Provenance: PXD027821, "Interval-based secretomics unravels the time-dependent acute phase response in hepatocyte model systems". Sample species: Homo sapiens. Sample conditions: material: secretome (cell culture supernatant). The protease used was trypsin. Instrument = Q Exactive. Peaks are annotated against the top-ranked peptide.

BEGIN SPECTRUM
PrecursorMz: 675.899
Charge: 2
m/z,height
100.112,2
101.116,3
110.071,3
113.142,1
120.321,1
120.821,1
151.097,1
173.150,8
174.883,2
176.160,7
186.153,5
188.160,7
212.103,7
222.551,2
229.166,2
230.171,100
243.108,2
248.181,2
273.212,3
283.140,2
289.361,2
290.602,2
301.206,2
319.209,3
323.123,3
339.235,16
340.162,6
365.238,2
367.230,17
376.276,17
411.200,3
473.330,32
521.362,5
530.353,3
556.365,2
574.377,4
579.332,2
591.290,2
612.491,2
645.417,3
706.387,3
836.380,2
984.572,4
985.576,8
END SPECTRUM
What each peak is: {"110.071": "immonium H", "230.171": "intact tag", "339.235": "a1", "340.162": "internal PNQ", "367.230": "b1", "376.276": "y1", "411.200": "internal PNQA", "473.330": "y2", "556.365": "y3-H2O", "574.377": "y3", "645.417": "y4", "706.387": "b4", "984.572": "y7"}
Likeliest peptide: [TMT6plex]-HPNQATPK[TMT6plex]
ID confidence: almost certain
Other contenders: none in contention
Modifications: a TMT 6/10/11-plex tag on the N-terminus and a TMT 6/10/11-plex tag on K8
Explained intensity: 68%
Backbone bonds with an ion: 5 of 7
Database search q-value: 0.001
Taxon: Homo sapiens
Observed mass: 1349.783 Da
Order not shown by the fragments: P2-Q4